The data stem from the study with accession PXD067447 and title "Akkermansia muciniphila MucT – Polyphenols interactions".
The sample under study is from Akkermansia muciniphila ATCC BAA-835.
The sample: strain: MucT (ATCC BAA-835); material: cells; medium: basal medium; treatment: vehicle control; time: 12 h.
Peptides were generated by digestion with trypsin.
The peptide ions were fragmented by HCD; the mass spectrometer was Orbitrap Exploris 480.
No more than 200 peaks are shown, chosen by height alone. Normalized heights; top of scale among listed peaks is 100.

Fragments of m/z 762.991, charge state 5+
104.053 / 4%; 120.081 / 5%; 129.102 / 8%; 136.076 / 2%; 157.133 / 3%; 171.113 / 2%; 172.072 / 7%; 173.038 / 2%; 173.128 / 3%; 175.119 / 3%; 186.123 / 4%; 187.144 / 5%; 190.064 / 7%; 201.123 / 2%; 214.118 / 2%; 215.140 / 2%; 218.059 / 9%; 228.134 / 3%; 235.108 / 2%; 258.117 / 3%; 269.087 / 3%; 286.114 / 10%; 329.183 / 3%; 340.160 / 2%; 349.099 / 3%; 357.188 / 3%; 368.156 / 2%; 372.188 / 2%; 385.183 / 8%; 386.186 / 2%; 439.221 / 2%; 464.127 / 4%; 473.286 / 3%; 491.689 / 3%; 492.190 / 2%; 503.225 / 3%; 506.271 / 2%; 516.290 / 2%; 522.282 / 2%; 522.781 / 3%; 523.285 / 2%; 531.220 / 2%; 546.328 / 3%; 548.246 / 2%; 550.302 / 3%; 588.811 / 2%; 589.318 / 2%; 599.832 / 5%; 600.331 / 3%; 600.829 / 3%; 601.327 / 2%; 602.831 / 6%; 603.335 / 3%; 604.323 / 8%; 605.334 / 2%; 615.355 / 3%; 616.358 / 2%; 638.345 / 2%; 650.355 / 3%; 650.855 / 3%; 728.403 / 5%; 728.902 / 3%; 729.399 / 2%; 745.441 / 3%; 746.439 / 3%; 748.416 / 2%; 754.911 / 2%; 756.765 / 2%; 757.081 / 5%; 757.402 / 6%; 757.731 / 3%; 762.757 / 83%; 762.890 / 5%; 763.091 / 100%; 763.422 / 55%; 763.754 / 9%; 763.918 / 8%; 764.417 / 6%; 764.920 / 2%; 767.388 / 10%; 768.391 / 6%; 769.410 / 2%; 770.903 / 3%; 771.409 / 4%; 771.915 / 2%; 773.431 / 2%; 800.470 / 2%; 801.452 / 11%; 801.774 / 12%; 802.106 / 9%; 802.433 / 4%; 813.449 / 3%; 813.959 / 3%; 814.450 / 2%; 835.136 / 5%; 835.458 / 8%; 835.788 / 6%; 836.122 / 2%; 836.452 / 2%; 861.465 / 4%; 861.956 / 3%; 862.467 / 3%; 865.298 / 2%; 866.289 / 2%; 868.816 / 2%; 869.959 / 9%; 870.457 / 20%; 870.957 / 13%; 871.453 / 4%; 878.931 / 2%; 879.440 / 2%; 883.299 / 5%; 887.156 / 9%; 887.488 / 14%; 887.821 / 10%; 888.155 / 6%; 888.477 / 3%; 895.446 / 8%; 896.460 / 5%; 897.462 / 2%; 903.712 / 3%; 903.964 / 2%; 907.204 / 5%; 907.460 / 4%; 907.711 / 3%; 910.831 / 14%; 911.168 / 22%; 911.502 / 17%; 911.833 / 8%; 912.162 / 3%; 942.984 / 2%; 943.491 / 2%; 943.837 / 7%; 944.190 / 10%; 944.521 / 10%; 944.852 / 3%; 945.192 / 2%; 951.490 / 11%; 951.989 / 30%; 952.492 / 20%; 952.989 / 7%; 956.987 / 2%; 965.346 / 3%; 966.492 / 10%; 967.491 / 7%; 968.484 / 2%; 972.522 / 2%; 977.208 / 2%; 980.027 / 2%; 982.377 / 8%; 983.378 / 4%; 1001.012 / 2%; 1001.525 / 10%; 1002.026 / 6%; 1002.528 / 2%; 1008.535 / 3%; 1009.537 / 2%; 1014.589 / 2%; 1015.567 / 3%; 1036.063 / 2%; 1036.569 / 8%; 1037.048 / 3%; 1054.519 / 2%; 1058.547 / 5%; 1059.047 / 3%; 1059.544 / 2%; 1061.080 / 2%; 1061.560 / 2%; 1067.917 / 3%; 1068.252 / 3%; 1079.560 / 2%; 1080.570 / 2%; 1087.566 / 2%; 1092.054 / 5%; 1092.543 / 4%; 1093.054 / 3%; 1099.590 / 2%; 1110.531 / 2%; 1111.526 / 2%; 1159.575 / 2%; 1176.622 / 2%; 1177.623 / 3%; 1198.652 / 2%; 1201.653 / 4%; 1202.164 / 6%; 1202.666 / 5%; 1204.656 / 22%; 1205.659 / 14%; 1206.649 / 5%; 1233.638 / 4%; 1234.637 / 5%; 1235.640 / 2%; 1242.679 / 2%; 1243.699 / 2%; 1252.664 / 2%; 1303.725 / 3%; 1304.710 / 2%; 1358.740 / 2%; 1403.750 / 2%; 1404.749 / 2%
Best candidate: NCMDFGTNVVAGVTPGKGGQLFEGKVPVFDTVAEAKK (prob. 90%)
Modifications: none | Molecular formula: C169H268N44O52S2 | Backbone bonds with an ion: 13 of 36 | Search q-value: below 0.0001 | From protein: Succinate--CoA ligase [ADP-forming] subunit alpha (sucD, B2UMH4) | Organism: Akkermansia muciniphila | Residues whose order the peaks leave open: N1-C2, F5-N8, G12-T14, P15-K25, P27-V28, D30-V32, A33-K37
Ions assigned: 104.05 (imm. M) | 120.08 (imm. F) | 129.10 (y1-H2O) | 190.06 (a2) | 218.06 (b2) | 228.13 (internal VAG) | 329.18 (internal EAK) | 349.10 (b3) | 372.19 (internal GTNV) | 464.13 (b4) | 546.33 (y5) | 602.83 (y11^2) | 603.34 (y11^2+i) | 861.47 (y8) | 862.47 (y8+i) | 865.30 (b8-H2O) | 866.29 (b8-NH3) | 883.30 (b8) | 887.16 (y26^3) | 887.49 (y26^3+i) | 887.82 (y26^3+2i) | 888.16 (y26^3+3i) | 910.83 (y27^3) | 911.17 (y27^3+i) | 911.50 (y27^3+2i) | 911.83 (y27^3+3i) | 965.35 (b9-NH3) | 982.38 (b9) | 983.38 (b9+i) | 1008.54 (y9) | 1009.54 (y9+i) | 1201.65 (y23^2) | 1202.16 (y23^2+i) | 1202.67 (y23^2+2i) | 1204.66 (y11) | 1205.66 (y11+i) | 1303.73 (y12)
Probable second peptide in the scan: NGNVYPTHGLGPIAQYMNLAR/3 at m/z 762.72, with 172.07 (b2) | 175.12 (y1) | 286.11 (b3) | 385.18 (b4) | 473.29 (y4) | 548.25 (b5) | 604.32 (y5) | 767.39 (y6) | 895.45 (y7) | 1079.56 (y9) | 1110.53 (b11) | 1176.62 (y10) | 1233.64 (y11) | 1403.75 (y13)